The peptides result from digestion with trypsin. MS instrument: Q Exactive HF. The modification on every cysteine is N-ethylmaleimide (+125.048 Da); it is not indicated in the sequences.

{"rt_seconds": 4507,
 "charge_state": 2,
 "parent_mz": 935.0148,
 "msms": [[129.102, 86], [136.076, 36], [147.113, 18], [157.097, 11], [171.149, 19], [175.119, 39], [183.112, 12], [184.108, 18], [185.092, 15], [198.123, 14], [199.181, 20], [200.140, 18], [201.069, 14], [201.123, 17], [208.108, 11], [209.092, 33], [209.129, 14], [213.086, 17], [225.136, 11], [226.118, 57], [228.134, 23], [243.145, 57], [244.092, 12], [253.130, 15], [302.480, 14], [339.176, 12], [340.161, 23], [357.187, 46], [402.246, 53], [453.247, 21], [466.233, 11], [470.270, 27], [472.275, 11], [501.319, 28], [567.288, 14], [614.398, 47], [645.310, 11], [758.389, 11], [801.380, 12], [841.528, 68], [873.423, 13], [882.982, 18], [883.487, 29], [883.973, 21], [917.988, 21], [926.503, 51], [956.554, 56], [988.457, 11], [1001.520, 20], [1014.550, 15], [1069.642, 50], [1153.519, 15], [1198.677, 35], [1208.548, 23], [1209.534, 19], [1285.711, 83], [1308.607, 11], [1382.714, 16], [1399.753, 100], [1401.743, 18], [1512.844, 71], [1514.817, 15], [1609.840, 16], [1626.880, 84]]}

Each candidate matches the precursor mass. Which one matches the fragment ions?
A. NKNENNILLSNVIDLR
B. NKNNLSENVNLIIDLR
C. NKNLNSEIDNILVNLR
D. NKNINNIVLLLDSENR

The answer is NKNLNSEIDNILVNLR, option C. Per candidate, the matched b and y ions number 5 for A, 8 for B, 15 for C and 8 for D.

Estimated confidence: 99%
Interpreted peaks:
175.119: y1+
200.140: NL-CO internal
225.136: b2-H2O+
226.118: b2-NH3+
228.134: NL internal
243.145: b2+
339.176: b3-H2O+
340.161: b3-NH3+
357.187: b3+
402.246: y3+
453.247: b4-NH3+
470.270: b4+
501.319: y4+
567.288: b5-NH3+
614.398: y5+
841.528: y7+
926.503: p-NH3++
956.554: y8+
1069.642: y9+
1198.677: y10+
1285.711: y11+
1399.753: y12+
1512.844: y13+
1626.880: y14+